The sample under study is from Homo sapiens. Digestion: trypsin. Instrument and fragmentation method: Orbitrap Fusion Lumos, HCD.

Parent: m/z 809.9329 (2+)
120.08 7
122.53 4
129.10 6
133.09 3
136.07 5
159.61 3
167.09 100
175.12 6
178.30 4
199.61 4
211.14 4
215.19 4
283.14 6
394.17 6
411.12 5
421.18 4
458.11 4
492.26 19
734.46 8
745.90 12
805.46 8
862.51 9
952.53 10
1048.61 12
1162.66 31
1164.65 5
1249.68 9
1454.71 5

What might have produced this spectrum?
AGPGSSPLFSLLPGYR
Est. probability: 0.99

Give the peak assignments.
F immonium (120.08) | Y immonium (136.07) | y1 (175.12) | b4 (283.14) | y4 (492.26) | y14^2 (745.90) | y7 (805.46) | y8 (952.53) | y10 (1162.66) | y11 (1249.68)

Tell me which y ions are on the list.
y1, y4, y7, y8, y10, y11 and y14.